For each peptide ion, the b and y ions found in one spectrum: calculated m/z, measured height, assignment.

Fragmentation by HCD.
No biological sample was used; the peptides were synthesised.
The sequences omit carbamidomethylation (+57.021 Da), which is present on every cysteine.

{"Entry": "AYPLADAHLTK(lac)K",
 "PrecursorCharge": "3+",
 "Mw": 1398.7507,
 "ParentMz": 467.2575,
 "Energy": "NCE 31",
 "peaks": [[147.113, 26.93, "y1+"], [235.108, 32.21, "b2+"], [281.184, 1.64, "y4++"], [332.160, 2.20, "b3+"], [347.229, 15.03, "y2+"], [349.713, 7.15, "y5++"], [385.232, 29.61, "y6++"], [442.745, 9.12, "y7++"], [448.277, 23.66, "y3+"], [478.264, 54.39, "y8++"], [534.806, 51.13, "y9++"], [561.361, 27.88, "y4+"], [583.332, 100.00, "y10++"], [698.420, 14.06, "y5+"], [769.457, 19.08, "y6+"], [884.484, 12.13, "y7+"], [955.521, 37.76, "y8+"], [1068.605, 7.22, "y9+"]]}

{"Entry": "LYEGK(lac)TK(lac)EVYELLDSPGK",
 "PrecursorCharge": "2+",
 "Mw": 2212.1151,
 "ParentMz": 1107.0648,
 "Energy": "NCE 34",
 "peaks": [[147.113, 23.21, "y1+"], [204.134, 12.02, "y2+"], [277.155, 31.49, "b2+"], [301.187, 100.00, "y3+"], [388.219, 60.79, "y4+"], [406.197, 21.50, "b3+"], [503.246, 32.25, "y5+"], [616.330, 36.62, "y6+"], [729.414, 38.16, "y7+"], [858.457, 17.60, "y8+"], [1021.520, 48.36, "y9+"], [1120.589, 32.18, "y10+"], [1249.631, 31.79, "y11+"], [1449.747, 25.42, "y12+"], [1550.795, 29.39, "y13+"], [1807.932, 12.78, "y15+"]]}

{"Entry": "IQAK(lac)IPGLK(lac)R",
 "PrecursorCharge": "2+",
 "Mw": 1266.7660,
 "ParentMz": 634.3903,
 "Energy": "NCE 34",
 "peaks": [[175.119, 7.92, "y1+"], [242.150, 25.32, "b2+"], [313.187, 10.80, "b3+"], [321.700, 2.60, "y5++"], [375.235, 2.14, "y2+"], [513.303, 12.48, "b4+"], [545.341, 3.74, "y4+"], [626.387, 2.47, "b5+"], [642.393, 100.00, "y5+"], [755.477, 25.71, "y6+"], [955.594, 19.08, "y7+"], [1026.631, 65.97, "y8+"], [1154.689, 1.72, "y9+"]]}

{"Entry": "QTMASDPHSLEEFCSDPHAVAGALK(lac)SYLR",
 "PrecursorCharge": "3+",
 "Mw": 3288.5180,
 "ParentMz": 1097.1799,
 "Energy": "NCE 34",
 "peaks": [[175.119, 42.33, "y1+"], [230.114, 20.47, "b2+"], [288.203, 8.19, "y2+"], [361.154, 6.74, "b3+"], [432.191, 6.23, "b4+"], [451.266, 5.66, "y3+"], [538.298, 11.37, "y4+"], [679.383, 11.40, "y12++"], [727.909, 36.06, "y13++"], [738.414, 19.62, "y5+"], [851.499, 10.33, "y6+"], [955.394, 8.13, "b9+"], [966.891, 10.06, "b17++"], [979.557, 71.97, "y8+"], [1050.594, 100.00, "y9+"], [1149.663, 96.24, "y10+"], [1220.700, 92.68, "y11+"], [1357.759, 12.21, "y12+"], [1454.811, 66.11, "y13+"]]}

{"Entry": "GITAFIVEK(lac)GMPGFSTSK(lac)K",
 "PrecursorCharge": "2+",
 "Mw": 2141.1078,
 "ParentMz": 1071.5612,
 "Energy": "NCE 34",
 "peaks": [[147.113, 5.87, "y1+"], [171.113, 5.46, "b2+"], [272.160, 13.26, "b3+"], [343.198, 12.68, "b4+"], [347.229, 11.33, "y2+"], [434.261, 12.35, "y3+"], [490.266, 9.50, "b5+"], [535.309, 9.46, "y4+"], [603.350, 5.75, "b6+"], [622.341, 26.07, "y5+"], [769.409, 5.92, "y6+"], [826.430, 3.29, "y7+"], [923.483, 100.00, "y8+"], [1054.524, 4.66, "y9+"], [1111.545, 28.52, "y10+"], [1311.661, 15.84, "y11+"], [1440.704, 10.58, "y12+"], [1539.772, 10.40, "y13+"], [1652.856, 4.39, "y14+"]]}

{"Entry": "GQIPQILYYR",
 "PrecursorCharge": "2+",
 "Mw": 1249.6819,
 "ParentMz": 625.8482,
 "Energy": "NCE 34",
 "peaks": [[175.119, 11.83, "y1+"], [186.087, 73.97, "b2+"], [299.171, 4.93, "b3+"], [338.182, 3.91, "y2+"], [396.224, 0.70, "b4+"], [476.766, 12.88, "y7++"], [501.246, 6.31, "y3+"], [614.330, 12.50, "y4+"], [727.414, 20.61, "y5+"], [855.472, 13.01, "y6+"], [952.525, 100.00, "y7+"], [1065.609, 7.13, "y8+"]]}